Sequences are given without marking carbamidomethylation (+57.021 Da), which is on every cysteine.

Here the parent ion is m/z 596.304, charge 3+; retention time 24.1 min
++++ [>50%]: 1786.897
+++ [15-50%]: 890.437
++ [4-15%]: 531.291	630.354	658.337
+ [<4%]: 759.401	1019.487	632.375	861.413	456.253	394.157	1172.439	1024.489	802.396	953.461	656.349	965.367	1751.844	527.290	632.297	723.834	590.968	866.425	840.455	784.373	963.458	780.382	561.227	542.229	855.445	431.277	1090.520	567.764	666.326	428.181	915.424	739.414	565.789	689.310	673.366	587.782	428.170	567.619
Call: ARLDAMQEAQDQVRR
ID confidence: high, 90%
Modifications: none | Formula: C71H123N27O25S | Calculated mass: 1785.8904 Da | Explained intensity: 9% | Backbone bonds with an ion: 7 of 14 | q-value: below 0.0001 | Protein match: Intermediate filament-like cell shape determinant creS (creS, A0A0H3CD98) | Residues: 390-404
Fragment annotation: 673.366: y5, 666.326: y11^2, 723.834: y12^2, 780.382: y13^2, 456.253: b4, 527.290: b5, 658.337: b6, 915.424: b8, 656.349: y5-NH3, 855.445: y7-NH3

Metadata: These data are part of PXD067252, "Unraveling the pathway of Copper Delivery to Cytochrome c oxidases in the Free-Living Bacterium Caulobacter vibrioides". The sample was obtained from Caulobacter vibrioides NA1000. Washed cell pellets lysed by pressure disruption with 0.01% SDS; FASP with DTT/iodoacetamide and overnight trypsin digestion; nanoElute C18 25 cm nano-LC coupled to timsTOF Pro, DDA-PASEF, Mascot search. Recorded for this sample: strain: NA1000; material: whole cells. Protease for the digest: trypsin. Note that the instrument was timsTOF Pro.